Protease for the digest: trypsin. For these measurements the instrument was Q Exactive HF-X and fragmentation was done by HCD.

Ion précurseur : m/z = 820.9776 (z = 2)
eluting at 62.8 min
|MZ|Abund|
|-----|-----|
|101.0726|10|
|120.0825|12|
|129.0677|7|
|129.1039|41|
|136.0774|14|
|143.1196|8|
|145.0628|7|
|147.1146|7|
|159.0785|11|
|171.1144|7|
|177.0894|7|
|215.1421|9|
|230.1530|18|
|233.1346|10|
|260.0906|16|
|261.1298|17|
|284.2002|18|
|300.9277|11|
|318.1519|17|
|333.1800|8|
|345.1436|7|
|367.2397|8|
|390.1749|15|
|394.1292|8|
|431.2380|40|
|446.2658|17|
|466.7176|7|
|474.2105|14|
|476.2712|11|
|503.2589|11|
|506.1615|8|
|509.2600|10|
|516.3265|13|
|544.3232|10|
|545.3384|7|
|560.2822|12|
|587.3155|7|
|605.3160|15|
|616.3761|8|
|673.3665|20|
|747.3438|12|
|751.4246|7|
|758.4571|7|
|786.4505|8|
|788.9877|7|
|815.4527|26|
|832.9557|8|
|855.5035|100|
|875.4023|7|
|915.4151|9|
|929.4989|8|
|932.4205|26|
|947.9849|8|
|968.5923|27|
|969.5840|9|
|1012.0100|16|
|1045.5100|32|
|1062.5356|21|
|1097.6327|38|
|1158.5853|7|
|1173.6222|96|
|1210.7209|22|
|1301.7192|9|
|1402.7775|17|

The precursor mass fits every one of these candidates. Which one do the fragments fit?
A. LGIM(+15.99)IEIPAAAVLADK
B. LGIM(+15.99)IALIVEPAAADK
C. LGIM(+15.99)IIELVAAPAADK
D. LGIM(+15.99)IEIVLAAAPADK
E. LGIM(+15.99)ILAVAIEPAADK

A
Ion types: b and y; matched: 15 for A, 8 for B, 10 for C, 12 for D and 8 for E.

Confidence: confident, 99%
Assignments: 129.1039: y1-18, 143.1196: a2, 147.1146: y1, 171.1144: b2, 284.2002: b3, 318.1519: internal GIM(+15.99), 333.1800: y3, 367.2397: b4-64, 390.1749: internal M(+15.99)IE, 431.2380: b4, 446.2658: y4, 503.2589: internal IM(+15.99)IE, 516.3265: a5, 544.3232: b5, 545.3384: y5, 616.3761: y6, 673.3665: b6, 758.4571: y8, 786.4505: b7, 855.5035: y9, 968.5923: y10, 1097.6327: y11, 1210.7209: y12